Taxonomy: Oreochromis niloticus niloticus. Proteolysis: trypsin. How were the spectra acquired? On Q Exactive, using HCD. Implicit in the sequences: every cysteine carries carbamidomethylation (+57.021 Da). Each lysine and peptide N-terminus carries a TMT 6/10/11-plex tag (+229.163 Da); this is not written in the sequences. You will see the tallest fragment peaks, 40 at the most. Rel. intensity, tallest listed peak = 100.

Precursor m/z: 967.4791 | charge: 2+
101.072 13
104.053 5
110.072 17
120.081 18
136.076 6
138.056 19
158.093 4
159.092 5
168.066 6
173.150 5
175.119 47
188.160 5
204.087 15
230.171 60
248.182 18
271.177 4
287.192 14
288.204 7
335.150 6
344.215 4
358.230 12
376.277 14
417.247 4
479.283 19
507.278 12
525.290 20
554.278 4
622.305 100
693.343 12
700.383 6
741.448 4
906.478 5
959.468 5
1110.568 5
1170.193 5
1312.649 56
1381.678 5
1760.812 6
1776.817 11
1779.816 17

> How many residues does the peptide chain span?
16 amino acid residues.

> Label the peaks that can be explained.
175.119 (y1 +R), 288.204 (y2 +L), 906.478 (y8), 1110.568 (y10 +GF), 1312.649 (y12 +AM), 287.192 (b1 +G), 344.215 (b2 +G), 507.278 (b3 +Y), 622.305 (b4 +N[Deamidated]), 693.343 (b5 +A), 158.093 (y1-NH3), 271.177 (y2-NH3), 479.283 (a3), 101.072 (immonium Q), 104.053 (immonium M), 120.081 (immonium F), 136.076 (immonium Y), 230.171 (tag ion)

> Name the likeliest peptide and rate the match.
GGYN[Deamidated]AMGFSQGAQFLR
Est. probability: 99%

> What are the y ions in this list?
y1, y2, y8, y10 and y12.